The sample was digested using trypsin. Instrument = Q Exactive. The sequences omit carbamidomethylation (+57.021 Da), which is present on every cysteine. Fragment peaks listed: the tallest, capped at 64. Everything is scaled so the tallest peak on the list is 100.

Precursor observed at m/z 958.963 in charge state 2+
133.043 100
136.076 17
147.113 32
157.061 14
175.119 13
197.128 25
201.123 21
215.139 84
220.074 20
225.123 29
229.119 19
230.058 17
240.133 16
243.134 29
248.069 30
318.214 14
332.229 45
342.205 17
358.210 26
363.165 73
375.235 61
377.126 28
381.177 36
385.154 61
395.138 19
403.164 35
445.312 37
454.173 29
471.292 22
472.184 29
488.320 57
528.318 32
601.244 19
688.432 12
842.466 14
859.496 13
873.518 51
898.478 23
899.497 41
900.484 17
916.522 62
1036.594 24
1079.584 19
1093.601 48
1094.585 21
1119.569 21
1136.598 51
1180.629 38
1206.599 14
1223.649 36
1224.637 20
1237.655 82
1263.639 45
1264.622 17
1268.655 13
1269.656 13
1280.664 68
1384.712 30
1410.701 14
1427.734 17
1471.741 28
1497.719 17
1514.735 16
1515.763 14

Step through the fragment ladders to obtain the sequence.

Charge 2+ and m/z 958.963 put the neutral mass of the precursor at 1915.911 Da.

y-ion series, C-terminus onward, starting at 19.018 (water plus a proton):
y1 147.113: +128.095 = K
y2 318.214: +171.101 = K(+43.01)
y3 375.235: +57.021 = G
y4 488.320: +113.085 = L/I
y6 688.432: +200.112 = maybe L/I + S, or T + V; order not shown
y8 859.496: +171.064 = maybe G + N; order not shown
y9 916.522: +57.026 = G
y10 1079.584: +163.062 = Y
y11 1136.598: +57.014 = G
y12 1223.649: +87.051 = S
y13 1280.664: +57.015 = G
y14 1427.734: +147.070 = F
Gap between the last y ion and the whole peptide (MH+): 489.18 = residues not identified by this step

b series, read from the N-terminus, starting from a proton (1.007):
b2 243.134: +242.127 = maybe E + L/I, or K + N; order not shown
b3 403.164: +160.030 = C(+57.02)

Across the two ladders, b 403.164 to the complement of y 1427.734: 87.03 = S

What the steps support is <gap 242.127>CSFGSGYG<gap 171.064><gap 200.112>LGK[Carbamyl]K; they leave the rest open. Any L could be I.

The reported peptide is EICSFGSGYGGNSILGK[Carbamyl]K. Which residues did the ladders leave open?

242.127: EI, 242.127 by calculation
171.064: GN, 171.064 by calculation
200.112: SI, 200.116 by calculation
Calculated mass 1915.910 Da; observed 1915.911 Da.

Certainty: fairly confident
Lower-ranked matches: EICSFGSGYGGNSLLGK[Carbamyl]K (doubtful)
Fragment matches under the best match:
mz,ion
133.04,C(cam) immonium
136.08,Y immonium
147.11,y1
201.12,SI internal
215.14,a2
220.07,CS-CO internal
225.12,b2-H2O
230.06,CS-H2O internal
243.13,b2
248.07,CS internal
318.21,y2
358.21,y3-NH3
375.24,y3
377.13,CSF-H2O internal
385.15,b3-H2O
395.14,CSF internal
403.16,b3
471.29,y4-NH3
472.18,b4-H2O
488.32,y4
688.43,y6
842.47,y8-NH3
859.50,y8
899.50,y9-NH3
916.52,y9
1079.58,y10
1119.57,y11-NH3
1136.60,y11
1206.60,y12-NH3
1223.65,y12
1263.64,y13-NH3
1280.66,y13
1410.70,y14-NH3
1427.73,y14
1497.72,y15-NH3